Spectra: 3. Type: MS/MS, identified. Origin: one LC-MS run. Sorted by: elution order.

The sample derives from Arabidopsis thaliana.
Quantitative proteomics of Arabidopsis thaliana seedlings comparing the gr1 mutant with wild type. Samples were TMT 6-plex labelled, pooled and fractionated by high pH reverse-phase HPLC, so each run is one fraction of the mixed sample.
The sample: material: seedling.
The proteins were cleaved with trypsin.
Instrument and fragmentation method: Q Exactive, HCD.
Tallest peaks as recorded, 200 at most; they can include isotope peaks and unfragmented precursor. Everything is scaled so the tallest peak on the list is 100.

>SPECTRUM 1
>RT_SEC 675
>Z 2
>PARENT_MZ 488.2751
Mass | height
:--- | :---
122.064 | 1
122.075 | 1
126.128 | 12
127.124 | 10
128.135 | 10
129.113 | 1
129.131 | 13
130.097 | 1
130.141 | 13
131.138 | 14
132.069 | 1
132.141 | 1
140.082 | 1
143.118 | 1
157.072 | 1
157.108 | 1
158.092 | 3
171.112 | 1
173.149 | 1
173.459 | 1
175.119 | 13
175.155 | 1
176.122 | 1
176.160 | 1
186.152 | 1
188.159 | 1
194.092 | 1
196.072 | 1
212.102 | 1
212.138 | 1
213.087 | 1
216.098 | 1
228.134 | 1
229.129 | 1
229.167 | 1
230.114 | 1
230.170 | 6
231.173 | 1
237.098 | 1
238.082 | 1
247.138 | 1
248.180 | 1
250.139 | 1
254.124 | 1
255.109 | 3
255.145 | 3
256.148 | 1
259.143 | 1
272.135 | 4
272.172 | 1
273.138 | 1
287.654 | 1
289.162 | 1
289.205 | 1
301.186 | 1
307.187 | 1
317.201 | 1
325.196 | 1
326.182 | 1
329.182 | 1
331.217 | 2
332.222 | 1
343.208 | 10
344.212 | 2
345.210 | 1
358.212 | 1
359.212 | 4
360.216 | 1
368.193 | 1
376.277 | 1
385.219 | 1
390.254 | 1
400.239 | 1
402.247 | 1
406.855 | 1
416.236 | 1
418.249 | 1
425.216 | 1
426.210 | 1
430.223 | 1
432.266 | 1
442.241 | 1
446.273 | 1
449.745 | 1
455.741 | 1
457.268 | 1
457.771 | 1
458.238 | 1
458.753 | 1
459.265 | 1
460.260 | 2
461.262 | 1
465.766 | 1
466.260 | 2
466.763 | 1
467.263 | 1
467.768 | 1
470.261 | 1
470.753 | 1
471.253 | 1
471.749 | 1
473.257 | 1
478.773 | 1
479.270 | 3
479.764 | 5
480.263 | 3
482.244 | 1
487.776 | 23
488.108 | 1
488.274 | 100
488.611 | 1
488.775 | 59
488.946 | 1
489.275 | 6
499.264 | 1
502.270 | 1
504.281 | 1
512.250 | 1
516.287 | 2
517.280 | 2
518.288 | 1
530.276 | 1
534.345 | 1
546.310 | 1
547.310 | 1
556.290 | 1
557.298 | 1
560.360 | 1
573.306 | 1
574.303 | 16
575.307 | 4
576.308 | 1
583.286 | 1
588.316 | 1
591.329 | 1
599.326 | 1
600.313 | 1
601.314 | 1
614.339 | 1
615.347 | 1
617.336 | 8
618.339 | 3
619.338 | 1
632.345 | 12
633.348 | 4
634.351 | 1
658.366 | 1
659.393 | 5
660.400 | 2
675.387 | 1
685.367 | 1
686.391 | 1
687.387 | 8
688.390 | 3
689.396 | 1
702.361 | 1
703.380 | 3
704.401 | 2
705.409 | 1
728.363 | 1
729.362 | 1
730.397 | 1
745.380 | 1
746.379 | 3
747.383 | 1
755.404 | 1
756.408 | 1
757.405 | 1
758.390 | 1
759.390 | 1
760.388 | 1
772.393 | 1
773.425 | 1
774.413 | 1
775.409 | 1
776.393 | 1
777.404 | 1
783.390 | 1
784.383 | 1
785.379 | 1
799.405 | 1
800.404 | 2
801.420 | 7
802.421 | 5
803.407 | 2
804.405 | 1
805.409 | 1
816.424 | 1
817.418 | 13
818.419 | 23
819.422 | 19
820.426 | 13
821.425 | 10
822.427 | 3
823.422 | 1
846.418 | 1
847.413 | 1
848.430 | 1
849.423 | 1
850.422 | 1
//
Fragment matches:
y_1 175.119
y_2 289.162
y_3 402.247
y_4 459.265
y_5 516.287
y_6 617.336
b_1 359.212
b_2 460.260
b_3 517.280
b_4 574.303
b_5 687.387
y_1-H2O 157.108
y_1-NH3 158.092
y_2-NH3 272.135
y_3-NH3 385.219
y_6-H2O 599.326
y_6-NH3 600.313
b_4-H2O 556.290
a_1 331.217
a_2 432.266
a_4 546.310
a_5 659.393
parent-H2O 2+ 479.270
parent-NH3 2+ 479.764
parent 2+ 488.274
int. TGG 216.098
int. GGL 228.134
int. TGGL 329.182
imm. R 129.113
cleaved tag 230.170
tag reporter 126.128
tag reporter 127.124
tag reporter 128.135
tag reporter 129.131
tag reporter 130.141
tag reporter 131.138
tag reporter M+1 132.141
y_1 M+1 176.122
cleaved tag M+1 231.173
y_2-NH3 M+1 273.138
a_1 M+1 332.222
b_1 M+1 360.216
b_2 M+1 461.262
parent-NH3 2+ M+1 480.263
parent 2+ M+1 488.775
parent 2+ M+2 489.275
b_3 M+1 518.288
a_4 M+1 547.310
b_4 M+1 575.307
b_4 M+2 576.308
y_6-NH3 M+1 601.314
y_6 M+1 618.339
y_6 M+2 619.338
a_5 M+1 660.400
b_5 M+1 688.390
b_5 M+2 689.396
Peptide: (+229.16)-ETGGLNR
Match probability: 99%
Modified residues: a TMT 6/10/11-plex tag on the N-terminus | Monoisotopic mass: 974.5348 Da | Intensity explained: 61% | Precursor neutral mass: 974.536 Da

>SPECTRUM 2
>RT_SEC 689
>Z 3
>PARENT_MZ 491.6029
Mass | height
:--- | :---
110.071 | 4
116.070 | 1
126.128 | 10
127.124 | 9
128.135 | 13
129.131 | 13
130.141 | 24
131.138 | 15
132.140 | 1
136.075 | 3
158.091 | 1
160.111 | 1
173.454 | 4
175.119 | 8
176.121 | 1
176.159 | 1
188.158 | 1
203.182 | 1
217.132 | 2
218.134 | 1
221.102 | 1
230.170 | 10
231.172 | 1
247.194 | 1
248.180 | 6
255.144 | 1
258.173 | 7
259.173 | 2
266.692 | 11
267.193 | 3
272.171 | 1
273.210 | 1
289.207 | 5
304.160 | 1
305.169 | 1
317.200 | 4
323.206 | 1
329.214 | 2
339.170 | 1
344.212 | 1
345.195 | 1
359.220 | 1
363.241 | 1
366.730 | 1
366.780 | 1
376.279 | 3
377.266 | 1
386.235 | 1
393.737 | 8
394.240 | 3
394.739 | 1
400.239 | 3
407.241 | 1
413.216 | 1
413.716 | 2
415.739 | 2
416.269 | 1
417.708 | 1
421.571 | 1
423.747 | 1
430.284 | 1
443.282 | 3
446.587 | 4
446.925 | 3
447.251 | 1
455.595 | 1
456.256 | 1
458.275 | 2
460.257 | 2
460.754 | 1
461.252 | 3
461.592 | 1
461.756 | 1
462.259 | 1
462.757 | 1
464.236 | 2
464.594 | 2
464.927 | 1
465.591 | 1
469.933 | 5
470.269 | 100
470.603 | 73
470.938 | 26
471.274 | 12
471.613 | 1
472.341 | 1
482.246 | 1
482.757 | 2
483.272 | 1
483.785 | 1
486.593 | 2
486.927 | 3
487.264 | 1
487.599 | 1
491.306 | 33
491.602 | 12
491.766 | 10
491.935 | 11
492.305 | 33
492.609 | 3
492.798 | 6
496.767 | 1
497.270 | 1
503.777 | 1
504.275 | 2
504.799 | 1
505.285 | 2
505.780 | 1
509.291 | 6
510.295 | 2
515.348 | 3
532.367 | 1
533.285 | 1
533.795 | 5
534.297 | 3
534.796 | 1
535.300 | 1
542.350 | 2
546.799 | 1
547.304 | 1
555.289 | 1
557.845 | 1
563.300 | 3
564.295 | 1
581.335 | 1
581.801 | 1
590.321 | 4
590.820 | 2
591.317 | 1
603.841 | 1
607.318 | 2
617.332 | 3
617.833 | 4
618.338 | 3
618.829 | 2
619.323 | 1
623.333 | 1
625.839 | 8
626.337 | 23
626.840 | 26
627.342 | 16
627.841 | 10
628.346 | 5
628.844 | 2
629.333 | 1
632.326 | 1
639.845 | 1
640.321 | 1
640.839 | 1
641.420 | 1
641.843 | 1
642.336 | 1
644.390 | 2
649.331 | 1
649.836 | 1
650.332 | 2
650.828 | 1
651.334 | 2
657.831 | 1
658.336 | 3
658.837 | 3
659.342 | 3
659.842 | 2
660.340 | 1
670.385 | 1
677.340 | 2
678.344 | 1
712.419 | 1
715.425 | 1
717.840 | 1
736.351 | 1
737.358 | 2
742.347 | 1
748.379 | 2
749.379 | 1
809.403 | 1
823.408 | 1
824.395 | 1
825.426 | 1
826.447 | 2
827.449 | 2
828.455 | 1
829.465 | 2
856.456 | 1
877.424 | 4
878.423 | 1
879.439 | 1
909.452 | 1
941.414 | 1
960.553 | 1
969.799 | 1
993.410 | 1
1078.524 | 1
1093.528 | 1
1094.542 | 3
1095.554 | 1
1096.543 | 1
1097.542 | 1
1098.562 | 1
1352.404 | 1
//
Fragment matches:
y_1 175.119
y_2 532.367
y_2 2+ 266.692
y_4 2+ 366.730
y_5 2+ 423.747
y_6 2+ 505.285
b_1 317.200
b_2 464.236
b_6 941.414
y_1-NH3 158.091
y_2-NH3 515.348
y_2-NH3 2+ 258.173
y_3-NH3 644.390
y_4-NH3 715.425
y_5-NH3 829.465
y_6-NH3 2+ 496.767
b_2-CH4SO 400.239
b_3-CH4SO 563.300
b_4-CH4SO 677.340
b_5-CH4SO 748.379
b_6-CH4SO 877.424
b_7-H2O 2+ 640.839
a_1 289.207
parent-CH4SO 3+ 470.269
parent 3+ 491.602
imm. Y 136.075
cleaved tag 230.170
tag reporter 126.128
tag reporter 127.124
tag reporter 128.135
tag reporter 129.131
tag reporter 130.141
tag reporter 131.138
tag reporter M+1 132.140
y_1 M+1 176.121
cleaved tag M+1 231.172
y_2 2+ M+1 267.193
parent-CH4SO 3+ M+1 470.603
parent-CH4SO 3+ M+2 470.938
parent-CH4SO 3+ M+3 471.274
parent 3+ M+1 491.935
y_6-NH3 2+ M+1 497.270
b_4-CH4SO M+1 678.344
b_5-CH4SO M+1 749.379
b_6-CH4SO M+1 878.423
Peptide: (+229.16)-SM(+15.99)YNAEK(+229.16)R
Match probability: 90%
Modified residues: a TMT 6/10/11-plex tag on the N-terminus, oxidation on M2 and a TMT 6/10/11-plex tag on K7 | Monoisotopic mass: 1471.7859 Da | Intensity explained: 51% | Precursor neutral mass: 1471.787 Da

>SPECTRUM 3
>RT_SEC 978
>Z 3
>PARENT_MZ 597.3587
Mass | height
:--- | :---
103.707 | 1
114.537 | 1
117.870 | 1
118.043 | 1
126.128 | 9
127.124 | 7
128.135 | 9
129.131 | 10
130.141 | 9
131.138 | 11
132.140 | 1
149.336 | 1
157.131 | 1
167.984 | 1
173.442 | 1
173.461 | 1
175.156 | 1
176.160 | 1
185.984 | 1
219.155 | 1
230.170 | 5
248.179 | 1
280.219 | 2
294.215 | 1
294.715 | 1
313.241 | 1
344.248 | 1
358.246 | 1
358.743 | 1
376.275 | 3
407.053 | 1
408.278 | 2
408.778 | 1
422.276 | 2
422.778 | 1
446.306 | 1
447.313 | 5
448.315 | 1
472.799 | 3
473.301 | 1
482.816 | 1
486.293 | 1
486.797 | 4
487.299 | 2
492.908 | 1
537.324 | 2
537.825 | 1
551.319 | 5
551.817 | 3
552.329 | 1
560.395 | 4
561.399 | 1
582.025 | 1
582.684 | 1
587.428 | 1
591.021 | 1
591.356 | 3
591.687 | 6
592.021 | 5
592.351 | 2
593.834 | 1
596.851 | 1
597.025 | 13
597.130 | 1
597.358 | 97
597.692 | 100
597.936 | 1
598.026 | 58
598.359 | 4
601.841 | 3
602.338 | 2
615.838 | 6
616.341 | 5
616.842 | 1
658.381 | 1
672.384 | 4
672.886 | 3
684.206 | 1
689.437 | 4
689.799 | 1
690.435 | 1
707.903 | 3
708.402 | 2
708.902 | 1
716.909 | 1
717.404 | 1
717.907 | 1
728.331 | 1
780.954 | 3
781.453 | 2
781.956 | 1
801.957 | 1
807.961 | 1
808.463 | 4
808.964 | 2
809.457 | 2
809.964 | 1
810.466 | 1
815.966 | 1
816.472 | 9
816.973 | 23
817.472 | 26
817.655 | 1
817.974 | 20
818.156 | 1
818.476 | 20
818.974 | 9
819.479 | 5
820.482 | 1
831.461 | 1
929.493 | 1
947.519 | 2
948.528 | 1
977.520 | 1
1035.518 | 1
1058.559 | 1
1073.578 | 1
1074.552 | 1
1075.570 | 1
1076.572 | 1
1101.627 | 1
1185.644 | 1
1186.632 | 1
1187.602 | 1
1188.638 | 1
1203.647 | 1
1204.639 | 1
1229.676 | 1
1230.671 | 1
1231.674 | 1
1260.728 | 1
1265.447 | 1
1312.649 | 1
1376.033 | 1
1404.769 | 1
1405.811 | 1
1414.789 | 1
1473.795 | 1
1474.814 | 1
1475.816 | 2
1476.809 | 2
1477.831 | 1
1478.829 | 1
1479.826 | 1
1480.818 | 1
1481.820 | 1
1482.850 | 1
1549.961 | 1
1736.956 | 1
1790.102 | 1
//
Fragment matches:
y_1 376.275
y_2 447.313
y_3 560.395
y_4 689.437
y_6 947.519
y_7 1075.570
y_8 1203.647
b_1 587.428
b_1 2+ 294.215
b_2 2+ 358.246
b_3 2+ 422.276
b_4 2+ 486.797
b_5 1101.627
b_5 2+ 551.319
b_6 1230.671
b_6 2+ 615.838
b_7 2+ 672.384
b_8 1414.789
b_8 2+ 707.903
y_7-NH3 1058.559
parent-H2O 3+ 591.356
parent-NH3 3+ 591.687
parent 3+ 597.358
cleaved tag 230.170
tag reporter 126.128
tag reporter 127.124
tag reporter 128.135
tag reporter 129.131
tag reporter 130.141
tag reporter 131.138
tag reporter M+1 132.140
b_1 2+ M+1 294.715
b_3 2+ M+1 422.778
y_2 M+1 448.315
b_4 2+ M+1 487.299
b_5 2+ M+1 551.817
y_3 M+1 561.399
parent-NH3 3+ M+1 592.021
parent-NH3 3+ M+2 592.351
parent 3+ M+1 597.692
parent 3+ M+2 598.026
parent 3+ M+3 598.359
b_6 2+ M+1 616.341
b_6 2+ M+2 616.842
b_7 2+ M+1 672.886
y_4 M+1 690.435
b_8 2+ M+1 708.402
b_8 2+ M+2 708.902
y_6 M+1 948.528
y_7 M+1 1076.572
b_6 M+1 1231.674
Peptide: (+229.16)-K(+229.16)QQEEELAK(+229.16)
Match probability: 99%
Modified residues: a TMT 6/10/11-plex tag on the N-terminus, a TMT 6/10/11-plex tag on K1 and a TMT 6/10/11-plex tag on K9 | Monoisotopic mass: 1789.0554 Da | Intensity explained: 67% | Precursor neutral mass: 1789.054 Da